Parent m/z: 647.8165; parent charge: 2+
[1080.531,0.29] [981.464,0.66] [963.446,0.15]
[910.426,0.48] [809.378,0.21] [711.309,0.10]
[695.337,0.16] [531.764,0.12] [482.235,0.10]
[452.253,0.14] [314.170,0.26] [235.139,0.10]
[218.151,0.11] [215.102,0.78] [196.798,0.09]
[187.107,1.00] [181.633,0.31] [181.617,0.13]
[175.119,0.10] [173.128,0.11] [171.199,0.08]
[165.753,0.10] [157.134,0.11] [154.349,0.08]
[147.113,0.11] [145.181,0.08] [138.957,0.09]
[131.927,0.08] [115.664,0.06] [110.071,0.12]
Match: DVVATNDQSFAK
Reliability: 99%
Alternatives: none
PTMs: none
Chemical formula: C55H87N15O21
Monoisotopic mass: 1293.6201 Da
Precursor error: -1.3 ppm
Intensity explained: 73%
Backbone bonds with an ion: 8 of 11
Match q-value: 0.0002
Residues the ladder does not order: D1-V2, D7-Q8, S9-F10
Labelled peaks: 147.113 y1, 187.107 a2, 215.102 b2, 218.151 y2, 314.170 b3, 452.253 y4, 482.235 y9-18^2, 531.764 y10-18^2, 695.337 y6, 809.378 y7, 910.426 y8, 963.446 y9-18, 981.464 y9, 1080.531 y10

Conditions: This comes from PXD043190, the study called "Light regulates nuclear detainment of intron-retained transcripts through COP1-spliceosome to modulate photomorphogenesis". Material from Arabidopsis thaliana was analysed. Sample details: genotype: DCS3 overexpression (HA tag); treatment: immunoprecipitation bait DCS3 (HA tag). The protease here was trypsin. The measurements used Orbitrap Fusion as the mass spectrometer and HCD for fragmentation.